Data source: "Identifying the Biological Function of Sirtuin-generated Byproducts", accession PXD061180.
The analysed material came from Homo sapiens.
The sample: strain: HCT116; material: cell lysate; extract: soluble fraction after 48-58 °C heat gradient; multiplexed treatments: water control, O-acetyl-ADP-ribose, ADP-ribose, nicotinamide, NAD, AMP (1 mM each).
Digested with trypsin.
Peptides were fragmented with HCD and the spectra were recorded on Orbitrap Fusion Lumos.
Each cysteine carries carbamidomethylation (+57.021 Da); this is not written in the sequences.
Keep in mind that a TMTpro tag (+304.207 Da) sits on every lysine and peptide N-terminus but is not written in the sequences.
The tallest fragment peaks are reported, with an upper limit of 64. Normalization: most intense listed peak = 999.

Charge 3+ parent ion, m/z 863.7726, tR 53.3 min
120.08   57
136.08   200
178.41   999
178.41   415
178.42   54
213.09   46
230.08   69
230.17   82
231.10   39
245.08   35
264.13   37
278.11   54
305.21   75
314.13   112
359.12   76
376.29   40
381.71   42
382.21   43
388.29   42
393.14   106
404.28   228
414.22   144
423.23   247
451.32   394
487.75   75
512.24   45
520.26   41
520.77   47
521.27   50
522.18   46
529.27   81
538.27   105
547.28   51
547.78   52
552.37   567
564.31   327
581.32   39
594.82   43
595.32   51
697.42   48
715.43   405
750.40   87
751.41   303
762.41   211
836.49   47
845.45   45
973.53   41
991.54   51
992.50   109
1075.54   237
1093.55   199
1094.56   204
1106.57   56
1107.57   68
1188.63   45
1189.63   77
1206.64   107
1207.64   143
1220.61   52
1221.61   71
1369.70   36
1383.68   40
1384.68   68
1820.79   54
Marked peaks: y1 +K at 451.32, y2 +T at 552.37, y3 +Y at 715.43, y5 +EF at 991.54, y6 +D at 1106.57, y7 +N at 1220.61, y8 +Y at 1383.68, b1 +V at 404.28, b2 +C at 564.31, b4 +PT at 762.41, b6 +TE at 992.50, b7 +T at 1093.55, b8 +I at 1206.64, b9 +Y at 1369.70, y3-H2O at 697.42, y5-H2O at 973.53, b5-H2O at 845.45, b7-H2O at 1075.54, b8-H2O at 1188.63, a1 at 376.29, internal TE-H2O at 213.09, internal ND at 230.08, internal TE at 231.10, internal DE at 245.08, internal YN at 278.11, internal NDE at 359.12, internal YND at 393.14, internal YNDE at 522.18, imm. F at 120.08, imm. Y at 136.08, intact tag at 305.21, b7 M+1 at 1094.56, y6 M+1 at 1107.57, b8 M+1 at 1207.64, y7 M+1 at 1221.61, y8 M+1 at 1384.68
Proposed peptide: VCPTTETIYNDEFYTK
Match confidence: 0.99
Close rivals: none found
Modified residues: only the fixed ones; Chemical formula: C104[13C]14H179N21[15N]4O37S; Precursor mass error: -0.2 ppm; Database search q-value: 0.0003; Protein match: Ubiquitin-like modifier-activating enzyme 6 (UBA6, A0AVT1); Protein positions: 545-560; Protein's organism: Homo sapiens; Observed mass: 2588.296 Da; Residues the ladder does not order: P3-T4, T5-E6, E12-F13